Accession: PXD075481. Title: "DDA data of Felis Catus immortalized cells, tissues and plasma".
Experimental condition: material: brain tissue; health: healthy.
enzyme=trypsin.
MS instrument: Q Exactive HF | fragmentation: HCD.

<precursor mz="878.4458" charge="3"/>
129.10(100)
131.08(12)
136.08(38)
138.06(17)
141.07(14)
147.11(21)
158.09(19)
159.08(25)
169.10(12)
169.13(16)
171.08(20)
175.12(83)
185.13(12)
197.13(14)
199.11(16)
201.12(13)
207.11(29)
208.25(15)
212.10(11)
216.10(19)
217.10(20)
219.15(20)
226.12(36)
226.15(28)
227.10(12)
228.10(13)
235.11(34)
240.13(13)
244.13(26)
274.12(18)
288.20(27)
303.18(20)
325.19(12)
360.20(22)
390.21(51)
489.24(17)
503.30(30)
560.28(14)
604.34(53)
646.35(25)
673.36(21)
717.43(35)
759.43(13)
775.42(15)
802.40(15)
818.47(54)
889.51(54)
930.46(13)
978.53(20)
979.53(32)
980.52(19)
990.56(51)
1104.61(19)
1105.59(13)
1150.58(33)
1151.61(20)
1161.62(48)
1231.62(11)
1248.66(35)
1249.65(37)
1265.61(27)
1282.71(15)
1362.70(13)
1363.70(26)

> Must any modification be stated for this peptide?
The answer is no.

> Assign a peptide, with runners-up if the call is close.
RPSGIPDRFSGTNSGNTATLTISGAR
Conf.: secure, 99%

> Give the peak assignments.
175.12 → y1
889.51 → y9
818.47 → y8
604.34 → y6
390.21 → y4
990.56 → y10
1161.62 → y12
1248.66 → y13
717.43 → y7
503.30 → y5
303.18 → y3
216.10 → internal SGA
158.09 → y1-17
1362.70 → y14
1231.62 → y13-17

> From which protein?
Ig-like domain-containing protein (A0ABI7YV44), residues 72 to 97 (not unique: other genes encoding it, 5).

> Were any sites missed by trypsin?
1 missed, following R8.

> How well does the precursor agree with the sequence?
The calculated m/z is 878.4512, so the error is -6.1 ppm.